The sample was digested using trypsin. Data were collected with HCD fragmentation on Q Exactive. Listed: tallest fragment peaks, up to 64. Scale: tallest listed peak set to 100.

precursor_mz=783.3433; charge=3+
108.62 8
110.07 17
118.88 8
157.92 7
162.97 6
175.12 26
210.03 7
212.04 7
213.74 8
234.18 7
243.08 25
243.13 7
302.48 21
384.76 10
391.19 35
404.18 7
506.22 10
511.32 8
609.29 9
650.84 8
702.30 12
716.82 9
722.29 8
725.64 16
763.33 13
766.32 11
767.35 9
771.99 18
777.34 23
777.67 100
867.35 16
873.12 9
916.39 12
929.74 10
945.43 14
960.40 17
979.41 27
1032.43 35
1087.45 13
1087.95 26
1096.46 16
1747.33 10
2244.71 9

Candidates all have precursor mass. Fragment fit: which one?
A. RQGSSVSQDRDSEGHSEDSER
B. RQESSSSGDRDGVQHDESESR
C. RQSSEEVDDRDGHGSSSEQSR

Option A: RQGSSVSQDRDSEGHSEDSER. Ion matches (b and y): 14 for A, 7 for B and 4 for C.

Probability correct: 99%
Labelled peaks: 110.07 [immonium H]; 175.12 [y1]; 391.19 [y3]; 506.22 [y4]; 702.30 [y12 2+]; 716.82 [b13 2+]; 722.29 [y6]; 777.34 [precursor-H2O 3+]; 777.67 [precursor-NH3 3+]; 867.35 [y15 2+]; 916.39 [y8]; 945.43 [b9]; 960.40 [y17 2+]; 979.41 [b18 2+]; 1032.43 [y19 2+]; 1087.45 [b20 2+]; 1087.95 [y20-NH3 2+]; 1096.46 [y20 2+]